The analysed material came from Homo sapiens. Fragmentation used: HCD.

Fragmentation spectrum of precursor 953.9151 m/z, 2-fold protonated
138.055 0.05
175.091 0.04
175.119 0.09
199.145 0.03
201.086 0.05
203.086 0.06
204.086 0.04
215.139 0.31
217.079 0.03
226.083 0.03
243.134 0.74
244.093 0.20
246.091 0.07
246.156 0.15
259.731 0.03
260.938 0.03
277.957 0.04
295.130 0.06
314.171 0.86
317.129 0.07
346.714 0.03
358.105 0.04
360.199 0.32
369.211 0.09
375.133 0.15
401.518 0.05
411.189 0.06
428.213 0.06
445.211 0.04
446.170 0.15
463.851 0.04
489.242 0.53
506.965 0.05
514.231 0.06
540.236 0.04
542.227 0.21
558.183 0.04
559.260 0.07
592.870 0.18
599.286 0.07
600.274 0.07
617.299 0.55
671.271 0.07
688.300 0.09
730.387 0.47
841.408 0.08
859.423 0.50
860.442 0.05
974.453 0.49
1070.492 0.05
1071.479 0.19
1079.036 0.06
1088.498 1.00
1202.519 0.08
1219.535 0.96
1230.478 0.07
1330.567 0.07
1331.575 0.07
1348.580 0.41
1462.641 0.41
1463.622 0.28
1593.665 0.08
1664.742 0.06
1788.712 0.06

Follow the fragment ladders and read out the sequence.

Precursor at m/z 953.9151 and 2+, hence neutral mass 1905.816 Da.

y ions: C-terminus first, starting mass water plus a proton (19.018):
y1 175.119: +156.101 = R
y2 246.156: +71.037 = A
y3 360.199: +114.043 = N
y4 489.242: +129.043 = E
y5 617.299: +128.057 = Q
y6 730.387: +113.088 = L/I
y7 859.423: +129.036 = E
y8 974.453: +115.030 = D
y9 1088.498: +114.045 = N
y10 1219.535: +131.037 = M
y11 1348.580: +129.045 = E
y13 1593.665: +245.085 = a gap (could be M + N, in either order)
The gap from the last y ion to the whole peptide (MH+) is 313.16, which corresponds to a gap, not read here

The b series goes from the N-terminus, and its starting value is a proton (1.007):
b2 243.134: +242.127 = a gap (could be E + L/I, or K + N, in either order)
b3 314.171: +71.037 = A
b4 445.211: +131.040 = M
b5 559.260: +114.049 = N
b6 688.300: +129.040 = E

Combined: <242.127>AMNEMNDELQENAR. These steps give only the mass of each gap. I and L are not distinguished.

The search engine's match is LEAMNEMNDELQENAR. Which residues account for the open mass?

Gap 242.127 -> LE (242.127)
Peptide mass: 1905.820 Da (calculated).

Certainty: near certain, 99%
Peak identities: 175.119 is y1 | 246.156 is y2 | 360.199 is y3 | 489.242 is y4 | 617.299 is y5 | 730.387 is y6 | 859.423 is y7 | 974.453 is y8 | 1088.498 is y9 | 1219.535 is y10 | 1348.580 is y11 | 1593.665 is y13 | 243.134 is b2 | 314.171 is b3 | 445.211 is b4 | 559.260 is b5 | 688.300 is b6 | 599.286 is y5-H2O | 600.274 is y5-NH3 | 841.408 is y7-H2O | 1070.492 is y9-H2O | 1071.479 is y9-NH3 | 1202.519 is y10-NH3 | 1330.567 is y11-H2O | 542.227 is b5-NH3 | 671.271 is b6-NH3 | 215.139 is a2 | 175.091 is internal-AM-CO | 201.086 is internal-EA | 203.086 is internal-AM | 226.083 is internal-NE-H2O | 244.093 is internal-NE | 246.091 is internal-MN | 317.129 is internal-AMN | 375.133 is internal-MNE | 446.170 is internal-EAMN | 1331.575 is y11-H2O isotope